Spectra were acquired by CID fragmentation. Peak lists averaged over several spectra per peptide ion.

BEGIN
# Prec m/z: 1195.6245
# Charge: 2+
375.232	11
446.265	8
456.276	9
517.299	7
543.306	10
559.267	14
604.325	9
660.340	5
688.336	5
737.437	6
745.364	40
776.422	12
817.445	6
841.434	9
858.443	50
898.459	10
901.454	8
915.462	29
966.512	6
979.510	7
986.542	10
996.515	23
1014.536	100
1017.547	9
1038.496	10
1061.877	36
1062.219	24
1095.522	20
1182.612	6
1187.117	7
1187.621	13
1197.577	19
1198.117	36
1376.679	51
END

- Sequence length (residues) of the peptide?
  A total of 25 residues.

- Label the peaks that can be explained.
  b(11) 1014.536, y(14) 1376.679, b(9) 858.443, b(8) 745.364, b(10) 915.462, b(11)-H2O 996.515, y(11) 1095.522, p-NH3++ isotope 1187.621, y(8) 776.422, y(3) 375.232, y(10) 1038.496, b(6) 543.306, a(11) 986.542, y(6) 604.325, b(5) 456.276, y(4) 446.265, y(5) 517.299, p-NH3++ 1187.117, b(13) 1182.612

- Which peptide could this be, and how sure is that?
  1) AVLTASSDLGVPALGMMTASAASLR [99%]